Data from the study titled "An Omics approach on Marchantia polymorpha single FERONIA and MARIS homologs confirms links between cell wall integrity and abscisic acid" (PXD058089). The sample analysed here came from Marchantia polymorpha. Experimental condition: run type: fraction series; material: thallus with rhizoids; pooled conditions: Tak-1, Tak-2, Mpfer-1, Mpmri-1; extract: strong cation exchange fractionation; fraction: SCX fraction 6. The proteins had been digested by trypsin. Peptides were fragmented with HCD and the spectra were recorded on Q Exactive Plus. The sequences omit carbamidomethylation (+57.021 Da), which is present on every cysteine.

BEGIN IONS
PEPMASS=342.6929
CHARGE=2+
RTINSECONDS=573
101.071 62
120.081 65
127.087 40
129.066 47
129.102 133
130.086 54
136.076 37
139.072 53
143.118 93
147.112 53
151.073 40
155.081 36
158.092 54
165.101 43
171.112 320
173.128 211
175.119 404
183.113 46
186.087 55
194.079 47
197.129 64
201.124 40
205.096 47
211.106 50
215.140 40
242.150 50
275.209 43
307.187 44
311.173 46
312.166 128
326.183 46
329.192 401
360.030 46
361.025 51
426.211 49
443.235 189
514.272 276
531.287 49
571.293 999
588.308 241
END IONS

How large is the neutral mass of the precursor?
683.371 Da, which is the difference m/z − 1.00728 multiplied by 2.

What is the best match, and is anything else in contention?
LGANPGR
Estimated confidence: very high
Next best: none found

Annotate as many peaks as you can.
571.293 → y6
175.119 → y1
329.192 → y3
171.112 → b2
514.272 → y5
443.235 → y4
312.166 → y3-NH3
143.118 → a2
101.071 → internal GA-CO
186.087 → internal AN
158.092 → y1-NH3
242.150 → b3
426.211 → y4-NH3
129.066 → internal GA
127.087 → internal PG-CO
155.081 → internal PG

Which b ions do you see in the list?
b2 and b3.

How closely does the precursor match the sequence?
Since the calculated m/z is 342.6930, the error works out to -0.3 ppm.

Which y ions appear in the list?
y1, y3, y4, y5 and y6.